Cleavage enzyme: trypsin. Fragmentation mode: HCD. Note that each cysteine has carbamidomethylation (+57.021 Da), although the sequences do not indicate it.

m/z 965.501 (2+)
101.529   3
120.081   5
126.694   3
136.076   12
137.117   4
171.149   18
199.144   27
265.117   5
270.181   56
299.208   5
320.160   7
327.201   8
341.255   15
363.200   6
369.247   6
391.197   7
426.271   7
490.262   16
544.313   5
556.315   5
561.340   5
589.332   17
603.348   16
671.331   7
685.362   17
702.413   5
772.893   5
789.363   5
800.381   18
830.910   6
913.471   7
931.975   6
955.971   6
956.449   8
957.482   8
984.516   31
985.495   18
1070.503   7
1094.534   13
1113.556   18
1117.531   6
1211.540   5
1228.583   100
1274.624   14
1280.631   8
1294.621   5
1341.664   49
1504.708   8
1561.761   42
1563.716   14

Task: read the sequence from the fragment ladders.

The precursor is at m/z 965.501, its charge is 2+, and its neutral mass is 1928.987 Da.

Beginning at water plus a proton (19.018), read the y ions from the C-terminus:
y? 556.315: +537.297 = residues not identified by this step
y? 685.362: +129.047 = E
y? 800.381: +115.019 = D
y? 913.471: +113.090 = L/I
y? 984.516: +71.045 = A
y? 1113.556: +129.040 = E
y? 1228.583: +115.027 = tentatively D
y? 1341.664: +113.081 = L/I
y? 1504.708: +163.044 = Y
From the last y ion to the intact peptide (MH+): 425.29 = residues not identified by this step

b series (read from the N-terminus; start 1.007, a proton):
b2 199.144: +198.137 = tentatively V + V
b3 270.181: +71.037 = A
b4 369.247: +99.066 = V
b5 426.271: +57.024 = G
b6 589.332: +163.061 = Y
b7 702.413: +113.081 = L/I

Together the steps give (198.137 Da)AVGYL(115.027 Da)EALDE(537.297 Da), with each open stretch written as its mass. L stands for leucine or isoleucine, which have the same mass.

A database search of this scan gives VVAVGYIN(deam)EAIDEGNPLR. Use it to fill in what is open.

198.137 = VV (calculated 198.137)
115.027 = N(deam) (calculated 115.027)
537.297 = GNPLR (calculated 537.302)
Peptide mass: 1928.984 Da (calculated).

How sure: 0.99
What each peak is: 556.315: y5, 685.362: y6, 800.381: y7, 913.471: y8, 984.516: y9, 1113.556: y10, 1228.583: y11, 1341.664: y12, 671.331: y12(2+), 1504.708: y13, 1561.761: y14, 830.910: y15(2+), 199.144: b2, 270.181: b3, 369.247: b4, 426.271: b5, 589.332: b6, 702.413: b7, 1211.540: y11-17, 171.149: a2, 341.255: a4, 561.340: a6, 320.160: VGY internal, 327.201: VAVG internal, 391.197: AVGY internal, 136.076: Y immonium